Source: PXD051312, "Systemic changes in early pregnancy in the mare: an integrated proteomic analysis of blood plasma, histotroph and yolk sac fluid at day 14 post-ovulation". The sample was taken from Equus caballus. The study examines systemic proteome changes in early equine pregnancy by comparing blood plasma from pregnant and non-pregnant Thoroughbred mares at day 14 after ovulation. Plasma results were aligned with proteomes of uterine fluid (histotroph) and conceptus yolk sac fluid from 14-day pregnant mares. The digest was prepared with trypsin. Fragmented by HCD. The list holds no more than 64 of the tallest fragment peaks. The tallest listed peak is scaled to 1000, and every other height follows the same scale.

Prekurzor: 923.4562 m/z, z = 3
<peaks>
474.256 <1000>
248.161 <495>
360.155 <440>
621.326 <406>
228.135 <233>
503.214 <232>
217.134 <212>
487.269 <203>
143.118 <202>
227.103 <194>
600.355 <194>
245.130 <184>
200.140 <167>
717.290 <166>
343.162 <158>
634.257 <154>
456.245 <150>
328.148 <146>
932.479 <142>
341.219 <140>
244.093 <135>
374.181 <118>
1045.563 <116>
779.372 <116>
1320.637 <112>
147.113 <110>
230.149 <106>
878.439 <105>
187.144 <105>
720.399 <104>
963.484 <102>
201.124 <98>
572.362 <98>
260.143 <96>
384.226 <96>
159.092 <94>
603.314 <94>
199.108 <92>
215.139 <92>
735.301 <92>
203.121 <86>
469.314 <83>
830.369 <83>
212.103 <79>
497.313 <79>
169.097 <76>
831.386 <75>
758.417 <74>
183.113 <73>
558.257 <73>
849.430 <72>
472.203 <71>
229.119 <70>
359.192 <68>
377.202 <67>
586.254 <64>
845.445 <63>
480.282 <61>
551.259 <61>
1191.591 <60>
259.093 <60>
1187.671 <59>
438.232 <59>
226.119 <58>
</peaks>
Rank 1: MKNIIPFDQM(ox)TIEDLNEVFPETK (99%)
Modified residues: oxidation on M10; Calculated mass: 2767.3449 Da; Precursor mass error: +0.7 ppm; Explained intensity: 69%; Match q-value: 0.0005; Taxon: Equus caballus; Precursor neutral mass: 2767.347 Da
Annotation: 147.11 = y1; 187.14 = internal TI-28; 199.11 = internal PE-28; 200.14 = internal NI-28; 215.14 = internal TI; 217.13 = internal PF-28; 227.10 = internal PE; 228.14 = internal NI; 229.12 = y4-17^2; 230.15 = y2-18; 244.09 = internal DQ; 245.13 = internal PF; 248.16 = y2; 260.14 = b2; 328.15 = internal PET; 341.22 = internal NII; 343.16 = internal DLN; 359.19 = y3-18; 360.16 = internal PFD; 374.18 = b3; 377.20 = y3; 456.25 = y4-18; 469.31 = internal KNII; 472.20 = internal EDLN; 474.26 = y4; 487.27 = b4; 572.36 = a5; 600.36 = b5; 603.31 = y5-18; 621.33 = y5; 720.40 = y6; 849.43 = y7; 963.48 = y8; 1191.59 = y10; 1320.64 = y11